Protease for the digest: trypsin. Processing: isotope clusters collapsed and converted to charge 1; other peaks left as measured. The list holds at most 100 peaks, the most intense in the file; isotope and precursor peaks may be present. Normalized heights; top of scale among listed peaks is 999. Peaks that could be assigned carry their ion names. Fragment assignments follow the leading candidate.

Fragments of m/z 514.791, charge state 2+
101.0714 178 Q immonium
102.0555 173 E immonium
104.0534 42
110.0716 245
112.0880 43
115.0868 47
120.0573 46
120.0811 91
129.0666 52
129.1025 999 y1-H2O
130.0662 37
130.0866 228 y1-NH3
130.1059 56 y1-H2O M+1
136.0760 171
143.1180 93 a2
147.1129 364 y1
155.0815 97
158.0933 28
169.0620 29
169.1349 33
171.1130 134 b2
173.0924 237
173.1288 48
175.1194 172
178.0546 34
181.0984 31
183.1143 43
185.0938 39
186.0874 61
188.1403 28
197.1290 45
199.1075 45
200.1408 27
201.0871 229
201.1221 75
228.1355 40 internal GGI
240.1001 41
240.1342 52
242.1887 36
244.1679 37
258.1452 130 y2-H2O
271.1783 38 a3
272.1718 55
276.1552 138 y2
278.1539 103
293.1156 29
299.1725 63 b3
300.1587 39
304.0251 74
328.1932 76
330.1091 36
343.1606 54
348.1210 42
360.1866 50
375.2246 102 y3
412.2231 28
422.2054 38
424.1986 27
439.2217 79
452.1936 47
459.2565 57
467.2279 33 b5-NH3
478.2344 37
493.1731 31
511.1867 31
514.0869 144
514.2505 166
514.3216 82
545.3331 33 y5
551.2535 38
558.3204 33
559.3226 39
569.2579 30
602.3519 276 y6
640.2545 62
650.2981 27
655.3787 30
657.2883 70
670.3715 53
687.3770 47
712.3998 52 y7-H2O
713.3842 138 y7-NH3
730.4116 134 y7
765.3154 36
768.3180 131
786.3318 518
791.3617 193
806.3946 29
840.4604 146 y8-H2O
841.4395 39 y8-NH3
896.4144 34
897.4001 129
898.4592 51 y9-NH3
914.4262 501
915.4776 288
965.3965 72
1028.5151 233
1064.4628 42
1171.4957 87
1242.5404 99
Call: LGQQGGIVEK
P(correct): 99%
Other possibilities: nothing close
PTMs: none; Theoretical neutral mass: 1027.5662 Da; Share of listed intensity explained: 36%; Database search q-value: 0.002; Termini: one end was not made by the enzyme; Residues the ladder does not order: L1-G2, G6-I7